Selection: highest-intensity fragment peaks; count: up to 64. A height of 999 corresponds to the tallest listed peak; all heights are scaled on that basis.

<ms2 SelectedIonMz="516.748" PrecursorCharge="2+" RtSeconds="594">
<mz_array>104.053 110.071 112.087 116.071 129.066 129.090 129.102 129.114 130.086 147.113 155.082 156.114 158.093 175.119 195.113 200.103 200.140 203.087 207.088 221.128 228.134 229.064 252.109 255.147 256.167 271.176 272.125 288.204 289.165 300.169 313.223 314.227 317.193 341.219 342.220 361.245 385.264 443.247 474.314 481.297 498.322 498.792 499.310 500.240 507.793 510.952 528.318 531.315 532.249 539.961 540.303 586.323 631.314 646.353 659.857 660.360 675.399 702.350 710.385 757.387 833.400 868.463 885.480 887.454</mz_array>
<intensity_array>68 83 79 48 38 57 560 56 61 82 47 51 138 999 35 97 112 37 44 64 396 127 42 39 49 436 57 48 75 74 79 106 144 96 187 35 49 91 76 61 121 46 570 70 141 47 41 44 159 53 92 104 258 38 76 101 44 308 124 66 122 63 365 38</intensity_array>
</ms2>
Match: AGAMAVQDGGR
Conf.: 99%
Mods: none | Molecular formula: C40H69N15O15S | Calculated monoisotopic mass: 1031.4818 Da | Intensity explained: 30% | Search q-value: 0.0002 | Order not shown by the fragments: A1-G2, Q7-D8
Labelled peaks:
- y1, 175.119
- y3, 289.165
- y5, 532.249
- y6, 631.314
- y7, 702.350
- y8, 833.400
- b2, 129.066
- b3, 200.103
- y1-NH3, 158.093
- imm(M), 104.053
- imm(R-NH3), 112.087
- imm(R), 129.114

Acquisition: The sample was taken from Akkermansia muciniphila ATCC BAA-835. Sample details: strain: MucT (ATCC BAA-835); material: cells; medium: basal medium; treatment: vehicle control; time: 21 h. Digestion was done with trypsin. Precursors were fragmented using HCD; instrument: Orbitrap Exploris 480.